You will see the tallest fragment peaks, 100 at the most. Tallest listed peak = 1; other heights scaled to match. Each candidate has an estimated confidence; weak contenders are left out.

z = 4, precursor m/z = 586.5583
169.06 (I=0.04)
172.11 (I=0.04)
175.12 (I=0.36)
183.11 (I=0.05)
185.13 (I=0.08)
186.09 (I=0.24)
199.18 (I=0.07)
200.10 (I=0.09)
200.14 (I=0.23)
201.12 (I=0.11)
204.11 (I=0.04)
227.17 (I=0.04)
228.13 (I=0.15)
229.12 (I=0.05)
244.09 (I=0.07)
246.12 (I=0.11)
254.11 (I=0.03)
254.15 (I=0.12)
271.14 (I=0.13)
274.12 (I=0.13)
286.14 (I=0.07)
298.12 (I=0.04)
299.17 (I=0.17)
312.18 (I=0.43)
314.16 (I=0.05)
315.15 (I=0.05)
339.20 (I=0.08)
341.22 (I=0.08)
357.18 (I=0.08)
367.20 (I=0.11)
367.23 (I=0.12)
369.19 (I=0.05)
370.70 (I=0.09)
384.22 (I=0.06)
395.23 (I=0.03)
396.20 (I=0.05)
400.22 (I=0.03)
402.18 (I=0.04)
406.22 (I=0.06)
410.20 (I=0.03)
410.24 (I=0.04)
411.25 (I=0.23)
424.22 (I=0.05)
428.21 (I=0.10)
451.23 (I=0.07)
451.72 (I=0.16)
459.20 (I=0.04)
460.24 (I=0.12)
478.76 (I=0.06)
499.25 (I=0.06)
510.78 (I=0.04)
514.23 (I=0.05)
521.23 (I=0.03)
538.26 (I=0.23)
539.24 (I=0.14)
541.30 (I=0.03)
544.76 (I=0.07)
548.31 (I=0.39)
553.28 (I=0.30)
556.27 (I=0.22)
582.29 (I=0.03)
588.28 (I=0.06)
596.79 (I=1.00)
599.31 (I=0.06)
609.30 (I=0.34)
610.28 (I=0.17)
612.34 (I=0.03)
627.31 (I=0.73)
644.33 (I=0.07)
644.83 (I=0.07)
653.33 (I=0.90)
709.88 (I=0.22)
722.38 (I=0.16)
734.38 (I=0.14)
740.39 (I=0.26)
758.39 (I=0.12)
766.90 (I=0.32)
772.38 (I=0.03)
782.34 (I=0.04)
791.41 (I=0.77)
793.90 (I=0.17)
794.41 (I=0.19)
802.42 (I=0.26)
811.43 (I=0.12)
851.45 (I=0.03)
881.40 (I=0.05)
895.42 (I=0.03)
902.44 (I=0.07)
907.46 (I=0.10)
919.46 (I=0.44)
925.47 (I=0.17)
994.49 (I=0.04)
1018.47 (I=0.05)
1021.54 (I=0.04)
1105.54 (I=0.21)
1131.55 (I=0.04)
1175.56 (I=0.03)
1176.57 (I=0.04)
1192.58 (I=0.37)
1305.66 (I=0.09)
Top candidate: QAALGDALANLLSWQGWHVHR - 0.99
Explained intensity: 88% | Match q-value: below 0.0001 | Observed mass: 2342.204 Da
Peak annotations: a2 at 172.11; y1 at 175.12; internal LS-H2O at 183.11; internal AL at 185.13; internal AN at 186.09; internal LL-CO at 199.18; b2 at 200.10; internal NL-CO at 200.14; internal LS at 201.12; internal LL at 227.17; internal NL at 228.13; internal GDA at 244.09; internal SW-CO at 246.12; b3-NH3 at 254.11; b3 at 271.14; internal SW at 274.12; internal LGD at 286.14; internal LAN at 299.17; y2 at 312.18; internal WQ at 315.15; internal NLL at 341.22; internal ALGD at 357.18; b4-NH3 at 367.20; b4 at 384.22; y6++ at 396.20; internal SWQ at 402.18; y3 at 411.25; b5-NH3 at 424.22; y7-NH3++ at 451.72; internal SWQG at 459.20; y7++ at 460.24; b6-H2O at 538.26; b6-NH3 at 539.24; y8-NH3++ at 544.76; y4 at 548.31; y8++ at 553.28; b6 at 556.27; y9-NH3++ at 588.28; y9++ at 596.79; a7 at 599.31; b7-H2O at 609.30; b7-NH3 at 610.28; b7 at 627.31; y10-H2O++ at 644.33; y10-H2O++ isotope at 644.83; y10++ at 653.33; y11++ at 709.88; b8-H2O at 722.38; y5 at 734.38; b8 at 740.39; y12-NH3++ at 758.39; y12++ at 766.90; y6 at 791.41; y13-NH3++ at 793.90; b9-NH3 at 794.41; y13++ at 802.42; b9 at 811.43; y7-NH3 at 902.44; b10-H2O at 907.46; y7 at 919.46; b10 at 925.47; b11-NH3 at 1021.54; y8 at 1105.54; y9-NH3 at 1175.56; y9-NH3 isotope at 1176.57; y9 at 1192.58; y10 at 1305.66

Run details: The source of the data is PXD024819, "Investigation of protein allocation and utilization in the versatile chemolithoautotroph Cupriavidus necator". The analysed material came from Cupriavidus necator H16. Sample conditions: strain: H16 (DSM 428); genome: GCA_000009285.2; material: whole cells; setting: chemostat steady state; medium: minimal medium, ammonium limitation (fructose carbon source); dilution rate: 0.20 per hour. The sample was digested using trypsin. Acquisition details: instrument Q Exactive HF, fragmentation HCD.